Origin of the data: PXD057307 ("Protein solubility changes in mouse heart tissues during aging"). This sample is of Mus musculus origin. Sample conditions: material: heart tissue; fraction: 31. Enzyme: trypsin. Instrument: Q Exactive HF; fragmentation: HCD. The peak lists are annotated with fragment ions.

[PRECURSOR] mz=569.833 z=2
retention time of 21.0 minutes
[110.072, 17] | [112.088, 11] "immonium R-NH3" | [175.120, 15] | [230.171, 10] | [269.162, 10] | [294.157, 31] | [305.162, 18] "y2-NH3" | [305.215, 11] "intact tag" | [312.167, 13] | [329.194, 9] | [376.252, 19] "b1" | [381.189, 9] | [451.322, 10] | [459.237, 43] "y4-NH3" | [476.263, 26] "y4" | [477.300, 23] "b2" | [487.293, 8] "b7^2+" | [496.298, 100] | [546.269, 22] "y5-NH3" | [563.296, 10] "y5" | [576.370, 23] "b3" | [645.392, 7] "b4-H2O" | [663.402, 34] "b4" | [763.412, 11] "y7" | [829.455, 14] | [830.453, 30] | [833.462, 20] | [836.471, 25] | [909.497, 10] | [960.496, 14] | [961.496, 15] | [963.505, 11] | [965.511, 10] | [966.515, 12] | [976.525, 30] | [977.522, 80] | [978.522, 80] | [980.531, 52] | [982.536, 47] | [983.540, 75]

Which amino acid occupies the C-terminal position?
It is phenylalanine (F).

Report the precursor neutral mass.
The m/z less the proton mass (1.00728), all multiplied by 2, is 1137.651 Da.

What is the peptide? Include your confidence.
[TMTpro]-ATVSPGRF
ID confidence: 0.99